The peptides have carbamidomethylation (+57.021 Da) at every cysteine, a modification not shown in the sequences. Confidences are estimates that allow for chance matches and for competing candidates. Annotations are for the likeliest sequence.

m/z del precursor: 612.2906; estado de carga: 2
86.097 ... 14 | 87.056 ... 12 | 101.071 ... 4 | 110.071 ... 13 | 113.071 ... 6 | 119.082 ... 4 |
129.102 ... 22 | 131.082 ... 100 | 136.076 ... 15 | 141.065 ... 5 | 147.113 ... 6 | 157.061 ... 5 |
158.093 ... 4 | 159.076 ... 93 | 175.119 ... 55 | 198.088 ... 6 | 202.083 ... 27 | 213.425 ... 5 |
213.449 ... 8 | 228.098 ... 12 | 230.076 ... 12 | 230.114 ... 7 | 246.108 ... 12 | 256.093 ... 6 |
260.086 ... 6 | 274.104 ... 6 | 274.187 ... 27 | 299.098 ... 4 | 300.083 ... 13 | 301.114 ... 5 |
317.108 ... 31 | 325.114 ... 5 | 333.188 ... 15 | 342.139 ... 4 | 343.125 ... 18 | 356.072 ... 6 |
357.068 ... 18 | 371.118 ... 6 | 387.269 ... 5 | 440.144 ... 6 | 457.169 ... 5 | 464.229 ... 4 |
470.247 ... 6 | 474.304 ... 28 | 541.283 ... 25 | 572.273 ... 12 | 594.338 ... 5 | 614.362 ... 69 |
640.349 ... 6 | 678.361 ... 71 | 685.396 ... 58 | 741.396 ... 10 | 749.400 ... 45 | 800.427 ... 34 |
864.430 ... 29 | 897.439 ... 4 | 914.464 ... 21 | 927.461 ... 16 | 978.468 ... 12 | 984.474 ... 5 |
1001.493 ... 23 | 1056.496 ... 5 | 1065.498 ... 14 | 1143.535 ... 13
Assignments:
m/z 175.119: y1 +R
m/z 274.187: y2 +V
m/z 387.269: y3 +I
m/z 474.304: y4 +S
m/z 678.361: y6 +GM[+15.9949]
m/z 749.400: y7 +A
m/z 864.430: y8 +D
m/z 978.468: y9 +N
m/z 1065.498: y10 +S
m/z 159.076: b2 +SA
m/z 246.108: b3 +S
m/z 158.093: y1-NH3
m/z 614.362: y6-CH4SO
m/z 685.396: y7-CH4SO
m/z 800.427: y8-CH4SO
m/z 914.464: y9-CH4SO
m/z 141.065: b2-H2O
m/z 228.098: b3-H2O
m/z 342.139: b4-H2O
m/z 343.125: b4-NH3
m/z 457.169: b5-H2O
m/z 131.082: a2
m/z 202.083: int SN
m/z 230.076: int ND
m/z 299.098: int SND-H2O
m/z 301.114: int NDA
m/z 317.108: int SND
m/z 86.097: immonium L/I
m/z 87.056: immonium N
Leading candidate: SASNDAGM[+15.9949]SIVR - 99%
Molecular formula: C47H82N16O20S
Error: +4.4 ppm
Intensity explained: 72%
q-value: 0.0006
Observed mass: 1222.567 Da

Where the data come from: The sample material stems from Dreissena polymorpha. Hemolymph centrifuged into hemocytes (Tri-reagent extraction) and plasma (acetone precipitation); short SDS-PAGE migration, single band, trypsin digestion; nanoLC C18 90 min gradient, Q Exactive HF data-dependent Top20, spectral counting. Digested with trypsin. Spectra from Q Exactive HF.